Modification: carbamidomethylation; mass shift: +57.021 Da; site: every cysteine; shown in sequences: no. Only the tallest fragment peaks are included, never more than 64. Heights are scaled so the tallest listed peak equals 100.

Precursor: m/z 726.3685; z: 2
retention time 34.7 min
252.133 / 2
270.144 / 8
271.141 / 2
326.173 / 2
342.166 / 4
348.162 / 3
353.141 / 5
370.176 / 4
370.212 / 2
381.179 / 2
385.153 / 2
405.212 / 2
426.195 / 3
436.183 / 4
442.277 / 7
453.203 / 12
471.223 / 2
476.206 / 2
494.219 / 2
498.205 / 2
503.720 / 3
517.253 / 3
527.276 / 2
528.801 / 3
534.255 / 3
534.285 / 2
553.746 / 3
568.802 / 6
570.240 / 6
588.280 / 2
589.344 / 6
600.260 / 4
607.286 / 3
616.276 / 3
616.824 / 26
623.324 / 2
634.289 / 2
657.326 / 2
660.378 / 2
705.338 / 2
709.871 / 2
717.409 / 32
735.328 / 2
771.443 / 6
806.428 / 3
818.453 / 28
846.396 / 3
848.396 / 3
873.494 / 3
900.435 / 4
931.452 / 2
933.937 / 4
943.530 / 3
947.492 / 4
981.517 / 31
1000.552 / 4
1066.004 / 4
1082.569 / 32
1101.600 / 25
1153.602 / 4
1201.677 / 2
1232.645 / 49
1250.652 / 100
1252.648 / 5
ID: SNPATYTGAFGPIR
Conf.: 99%
Formula: C65H98N18O20
Monoisotopic mass: 1450.7205 Da
Matched intensity: 70%
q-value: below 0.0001
Taxon: Caulobacter vibrioides
Measured neutral mass: 1450.722 Da
Peak assignments: int. PAT-H2O at 252.133, int. PAT at 270.144, a3 at 271.141, b4-NH3 at 353.141, b4 at 370.176, y4 at 442.277, b5-H2O at 453.203, b5 at 471.223, int. PATYT at 534.255, y5 at 589.344, b6-H2O at 616.276, y12-H2O++ at 616.824, b6 at 634.289, y6 at 660.378, y7 at 717.409, b7 at 735.328, y8 at 818.453, y9 at 981.517, y10 at 1082.569, y11 at 1153.602, y12-H2O at 1232.645, y12 at 1250.652

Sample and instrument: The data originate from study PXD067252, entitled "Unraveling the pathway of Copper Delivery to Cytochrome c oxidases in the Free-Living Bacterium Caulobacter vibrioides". organism=Caulobacter vibrioides NA1000. Enzyme: trypsin. Measured on timsTOF Pro.